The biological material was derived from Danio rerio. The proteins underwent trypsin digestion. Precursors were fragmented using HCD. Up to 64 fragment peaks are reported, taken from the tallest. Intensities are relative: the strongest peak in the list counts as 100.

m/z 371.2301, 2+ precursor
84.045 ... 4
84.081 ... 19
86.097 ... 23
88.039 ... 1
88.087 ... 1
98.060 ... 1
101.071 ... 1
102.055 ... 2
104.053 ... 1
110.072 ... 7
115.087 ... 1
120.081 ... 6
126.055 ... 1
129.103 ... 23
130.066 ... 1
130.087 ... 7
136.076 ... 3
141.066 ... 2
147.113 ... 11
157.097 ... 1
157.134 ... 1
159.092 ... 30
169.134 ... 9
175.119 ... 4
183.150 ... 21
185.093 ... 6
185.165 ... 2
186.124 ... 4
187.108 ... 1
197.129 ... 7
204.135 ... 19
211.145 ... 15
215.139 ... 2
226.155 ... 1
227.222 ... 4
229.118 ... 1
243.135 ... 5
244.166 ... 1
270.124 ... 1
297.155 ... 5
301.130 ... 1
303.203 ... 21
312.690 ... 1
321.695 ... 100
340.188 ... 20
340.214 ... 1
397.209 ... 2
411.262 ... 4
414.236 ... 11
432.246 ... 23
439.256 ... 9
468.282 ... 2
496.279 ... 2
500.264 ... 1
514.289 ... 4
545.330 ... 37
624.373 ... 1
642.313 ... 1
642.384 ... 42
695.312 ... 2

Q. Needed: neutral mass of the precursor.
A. Neutral mass: 740.446 Da; formula: (m/z − 1.00728) × 2.

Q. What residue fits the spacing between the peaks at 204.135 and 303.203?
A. It works out to 99.068, which fits valine (V) (residue mass 99.068).

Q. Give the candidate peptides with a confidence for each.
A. VPLEVGK [near certain, 99%]

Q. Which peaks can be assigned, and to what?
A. 84.045 (Imm-E-H2O) | 84.081 (Imm-K-NH3) | 86.097 (Imm-L/I) | 102.055 (Imm-E) | 129.103 (y1-H2O) | 130.087 (y1-NH3) | 147.113 (y1) | 157.097 (VG internal) | 169.134 (a2) | 183.150 (PL-CO internal) | 186.124 (y2-H2O) | 187.108 (y2-NH3) | 197.129 (b2) | 204.135 (y2) | 211.145 (PL internal) | 215.139 (LE-CO internal) | 229.118 (EV internal) | 243.135 (LE internal) | 303.203 (y3) | 312.690 (y6-H2O(2+)) | 321.695 (y6(2+)) | 340.188 (PLE internal) | 411.262 (a4) | 414.236 (y4-H2O) | 432.246 (y4) | 439.256 (b4) | 496.279 (PLEVG internal) | 545.330 (y5) | 624.373 (y6-H2O) | 642.384 (y6)

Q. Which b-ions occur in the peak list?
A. b2 and b4.

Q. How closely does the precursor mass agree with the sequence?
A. The error is +3.2 ppm relative to the theoretical m/z of 371.2289.

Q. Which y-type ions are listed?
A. y1, y2, y3, y4, y5 and y6.

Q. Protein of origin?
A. Endothelial differentiation-related factor 1 homolog (edf1, Q6PBY3), residues 72 to 78.